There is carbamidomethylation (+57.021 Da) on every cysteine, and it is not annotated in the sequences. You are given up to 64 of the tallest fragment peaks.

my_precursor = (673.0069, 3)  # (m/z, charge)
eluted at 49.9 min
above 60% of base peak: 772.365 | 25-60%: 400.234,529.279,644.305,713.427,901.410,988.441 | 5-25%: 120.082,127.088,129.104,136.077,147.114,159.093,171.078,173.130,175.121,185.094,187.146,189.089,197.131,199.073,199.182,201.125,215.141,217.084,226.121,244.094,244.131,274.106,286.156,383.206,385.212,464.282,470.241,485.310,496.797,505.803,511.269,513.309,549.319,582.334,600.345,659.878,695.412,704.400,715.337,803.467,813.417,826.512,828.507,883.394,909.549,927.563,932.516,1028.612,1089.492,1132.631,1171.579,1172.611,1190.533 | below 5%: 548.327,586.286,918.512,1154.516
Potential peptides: {"KDGLVSLLTTSEGADEPQR with an M+1 precursor": "very likely"}
Mods: none; Elemental formula: C84H142N24O33; Monoisotopic mass: 2015.0171 Da; Matched intensity: 80%; Species: Homo sapiens
Assigned peaks:
mz,ion
772.365,y7
400.234,y3
529.279,y4
644.305,y5
713.427,b7
988.441,y9
901.410,y8
826.512,b8
715.337,y6
513.309,b5
1089.492,y10
175.121,y1
600.345,b6
909.549,b9-18
383.206,y3-17
201.125,internal-SL
215.141,internal-LT
217.084,internal-SE
927.563,b9
187.146,internal-LT-28
171.078,internal-TS-18
173.130,internal-SL-28
511.269,y4-18
549.319,b11-18^2
1190.533,y11
286.156,y2-17
505.803,b10-18^2
485.310,a5
189.089,internal-TS
197.131,internal-LT-18
464.282,b9^2
226.121,b2-18
883.394,y8-18
244.131,b2
199.073,internal-SE-18
695.412,b7-18
274.106,internal-SEG
582.334,b6-18
385.212,internal-DGLV
244.094,internal-GAD
1028.612,b10

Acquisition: Species sampled: Homo sapiens. Protein cleavage by trypsin. Fragmentation used: HCD.